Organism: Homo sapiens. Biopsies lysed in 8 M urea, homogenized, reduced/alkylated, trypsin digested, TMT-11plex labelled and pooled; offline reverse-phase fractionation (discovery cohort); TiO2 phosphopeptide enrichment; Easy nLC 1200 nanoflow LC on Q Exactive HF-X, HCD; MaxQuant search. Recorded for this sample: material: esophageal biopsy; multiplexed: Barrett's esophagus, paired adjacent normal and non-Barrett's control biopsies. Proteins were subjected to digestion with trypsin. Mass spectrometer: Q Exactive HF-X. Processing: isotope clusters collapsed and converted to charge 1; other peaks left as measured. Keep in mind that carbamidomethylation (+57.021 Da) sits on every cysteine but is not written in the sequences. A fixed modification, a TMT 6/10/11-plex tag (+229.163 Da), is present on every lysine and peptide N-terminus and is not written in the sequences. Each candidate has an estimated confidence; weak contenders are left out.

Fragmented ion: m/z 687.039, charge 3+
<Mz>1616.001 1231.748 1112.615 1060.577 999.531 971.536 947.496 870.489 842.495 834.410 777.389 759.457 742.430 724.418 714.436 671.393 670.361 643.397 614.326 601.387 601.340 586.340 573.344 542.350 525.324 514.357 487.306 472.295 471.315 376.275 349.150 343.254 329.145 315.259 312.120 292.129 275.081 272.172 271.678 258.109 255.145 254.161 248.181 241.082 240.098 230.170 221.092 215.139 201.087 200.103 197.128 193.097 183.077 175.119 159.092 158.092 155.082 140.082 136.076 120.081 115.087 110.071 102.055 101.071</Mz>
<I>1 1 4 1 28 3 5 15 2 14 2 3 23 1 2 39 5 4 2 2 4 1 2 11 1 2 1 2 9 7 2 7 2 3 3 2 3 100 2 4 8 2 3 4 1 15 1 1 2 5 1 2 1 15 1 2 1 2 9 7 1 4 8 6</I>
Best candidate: LQAEAQELLGYQVDPR, firm, 99%
PTMs: only the fixed ones
Formula: C88[13C]4H148N23[15N]O29
Monoisotopic mass: 2058.0949 Da
Intensity explained: 85%
Backbone bonds with an ion: 13 of 15
From protein: Large ribosomal subunit protein mL64 (GADD45GIP1, Q8TAE8)
Protein positions: 156-171
Measured neutral mass: 2058.095 Da
Assigned peaks: 272.172 [y2], 671.393 [b4], 999.531 [b7], 742.430 [b5], 230.170 [tag ion], 870.489 [b6], 175.119 [y1], 834.410 [y7], 542.350 [b3], 471.315 [b2], 136.076 [imm Y], 255.145 [y2-NH3], 102.055 [imm E], 343.254 [b1], 101.071 [imm Q], 947.496 [y8], 200.103 [int(QA)], 258.109 [int(QE)], 1112.615 [b8], 643.397 [a4], 971.536 [a7], 315.259 [a1], 842.495 [a6], 254.161 [y2-H2O], 201.087 [int(AE)], 777.389 [y6], 158.092 [y1-NH3], 329.145 [int(QAE)], 349.150 [int(GYQ)], 193.097 [int(GY-CO)], 714.436 [a5], 614.326 [y5], 514.357 [a3], 292.129 [int(YQ)], 240.098 [int(QE-H2O)], 724.418 [b5-H2O], 221.092 [int(GY)], 525.324 [b3-NH3], 1060.577 [y9], 183.077 [int(AE-H2O)]